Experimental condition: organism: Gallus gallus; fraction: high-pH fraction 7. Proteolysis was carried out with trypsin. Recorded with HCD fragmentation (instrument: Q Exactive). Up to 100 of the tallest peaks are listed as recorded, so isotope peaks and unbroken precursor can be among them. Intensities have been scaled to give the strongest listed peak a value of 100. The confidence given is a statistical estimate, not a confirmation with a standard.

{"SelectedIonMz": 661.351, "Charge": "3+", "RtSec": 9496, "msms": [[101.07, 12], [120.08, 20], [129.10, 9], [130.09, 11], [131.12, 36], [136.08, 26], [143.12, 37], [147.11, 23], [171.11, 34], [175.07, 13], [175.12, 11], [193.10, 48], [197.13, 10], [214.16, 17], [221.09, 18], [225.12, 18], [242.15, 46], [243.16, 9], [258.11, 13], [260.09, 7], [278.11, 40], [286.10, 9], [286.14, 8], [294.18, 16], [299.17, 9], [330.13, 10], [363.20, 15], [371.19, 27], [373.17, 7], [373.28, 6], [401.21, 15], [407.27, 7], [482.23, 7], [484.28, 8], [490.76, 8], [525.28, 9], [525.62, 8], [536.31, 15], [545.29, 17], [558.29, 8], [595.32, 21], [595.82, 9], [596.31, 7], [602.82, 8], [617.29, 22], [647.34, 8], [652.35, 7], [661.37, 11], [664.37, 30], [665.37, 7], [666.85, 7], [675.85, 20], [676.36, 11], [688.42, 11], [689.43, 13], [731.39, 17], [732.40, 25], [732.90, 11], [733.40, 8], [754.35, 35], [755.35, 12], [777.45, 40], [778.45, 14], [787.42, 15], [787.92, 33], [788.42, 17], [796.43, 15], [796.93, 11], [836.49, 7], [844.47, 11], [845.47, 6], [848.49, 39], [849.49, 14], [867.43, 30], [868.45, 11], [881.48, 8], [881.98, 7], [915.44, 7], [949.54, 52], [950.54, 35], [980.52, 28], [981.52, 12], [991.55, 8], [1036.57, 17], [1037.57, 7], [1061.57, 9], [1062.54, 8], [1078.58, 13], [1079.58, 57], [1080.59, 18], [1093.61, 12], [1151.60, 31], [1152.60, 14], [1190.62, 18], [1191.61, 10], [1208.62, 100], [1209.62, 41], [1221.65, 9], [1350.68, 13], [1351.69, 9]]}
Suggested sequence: GYGIQIEQIIIHSEPER
Assignment confidence: firm, 99%
Modifications: none; Chemical formula: C88H140N24O28; Monoisotopic mass: 1981.0269 Da; Explained intensity: 31%; Bond coverage: 12 of 16; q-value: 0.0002; Observed mass: 1981.031 Da; Order not fixed by the main ion series: G1-Y2, E7-Q8, S13-E14, P15-E16
Fragment assignments: 193.10: a2+, 278.11: b3+, 754.35: y6+, 787.92: y13-NH3++, 867.43: y7+, 980.52: y8+, 136.08: imm(Y), 732.40: y12++, 617.29: y5+, 675.85: y11++, 221.09: b2+, 788.42: y13-NH3++ iso1, 401.21: y3+, 787.42: y13-H2O++, 796.43: y13++, 101.07: imm(Q), 755.35: y6+ iso1, 981.52: y8+ iso1, 1093.61: y9+, 796.93: y13++ iso1, 676.36: y11++ iso1, 732.90: y12++ iso1, 175.12: y1+, 299.17: GIQ internal, 602.82: y10-NH3++, 881.48: y15++, 733.40: y12++ iso2, 484.28: IQIE internal, 490.76: y8++, 881.98: y15++ iso1, 666.85: y11-H2O++
Probable co-eluting peptide: LQENFSLDLLK (2+), giving 147.11: y1+, 242.15: b2+, 371.19: b3+, 373.28: y3+, 688.42: y6+, 949.54: y8+, 1078.58: y9+